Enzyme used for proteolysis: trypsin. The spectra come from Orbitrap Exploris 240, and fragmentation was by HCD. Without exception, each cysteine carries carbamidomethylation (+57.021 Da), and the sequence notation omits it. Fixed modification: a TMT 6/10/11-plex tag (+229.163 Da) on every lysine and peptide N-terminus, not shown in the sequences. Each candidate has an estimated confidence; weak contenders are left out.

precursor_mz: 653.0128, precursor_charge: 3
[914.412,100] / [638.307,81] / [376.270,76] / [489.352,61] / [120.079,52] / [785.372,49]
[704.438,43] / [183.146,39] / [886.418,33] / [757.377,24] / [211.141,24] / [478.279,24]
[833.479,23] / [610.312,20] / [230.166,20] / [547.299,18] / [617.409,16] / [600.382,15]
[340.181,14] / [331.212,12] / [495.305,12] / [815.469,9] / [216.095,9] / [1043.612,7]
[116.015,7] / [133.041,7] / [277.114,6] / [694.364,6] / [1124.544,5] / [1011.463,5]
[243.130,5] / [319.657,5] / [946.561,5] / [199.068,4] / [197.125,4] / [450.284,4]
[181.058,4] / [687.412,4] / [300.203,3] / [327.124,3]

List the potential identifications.
TFCFEPLESQIK
Confidence: high, 99%

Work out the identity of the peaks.
914.412 -> b5, 638.307 -> b3, 376.270 -> y1, 489.352 -> y2, 120.079 -> imm F, 785.372 -> b4, 704.438 -> y4, 183.146 -> internal PL-CO, 886.418 -> a5, 757.377 -> a4, 211.141 -> internal PL, 478.279 -> b2, 833.479 -> y5, 610.312 -> a3, 230.166 -> whole tag, 617.409 -> y3, 600.382 -> y3-NH3, 340.181 -> internal EPL, 331.212 -> b1, 815.469 -> y5-H2O, 216.095 -> internal SQ, 1043.612 -> y7, 133.041 -> imm C(cam), 277.114 -> internal FE, 1124.544 -> b7, 1011.463 -> b6, 243.130 -> internal LE, 946.561 -> y6, 450.284 -> a2, 687.412 -> y4-NH3